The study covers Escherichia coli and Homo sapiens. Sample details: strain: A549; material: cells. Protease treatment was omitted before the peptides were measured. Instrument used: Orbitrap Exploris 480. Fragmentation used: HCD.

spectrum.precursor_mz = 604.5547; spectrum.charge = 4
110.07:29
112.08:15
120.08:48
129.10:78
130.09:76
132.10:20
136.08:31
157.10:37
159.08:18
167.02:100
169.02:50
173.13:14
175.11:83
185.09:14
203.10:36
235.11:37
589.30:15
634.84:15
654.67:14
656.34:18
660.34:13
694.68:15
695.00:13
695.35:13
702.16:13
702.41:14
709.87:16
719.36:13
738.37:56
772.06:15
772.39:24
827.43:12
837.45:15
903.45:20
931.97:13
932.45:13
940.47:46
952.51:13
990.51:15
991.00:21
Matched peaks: a2 (175.11), y19^3+ (738.37), imm. F (120.08), y2 (235.11), b2 (203.10), imm. Y (136.08), y20^3+ 13C (772.39), y1 (132.10), b18^3+ (694.68), y20^3+ (772.06), b2-18 (185.09), y8 (952.51), y18^3+ (719.36)
Best hit: TTGNNTVRFNPNFYRNGKVCL, 90%
Mods: none
Formula: C105H163N33O31S
Theoretical neutral mass: 2414.1913 Da
Bond coverage: 7 of 20
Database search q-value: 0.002
Protein: Ubiquitin-conjugating enzyme E2 Z (UBE2Z, Q9H832)
Protein positions: 169-189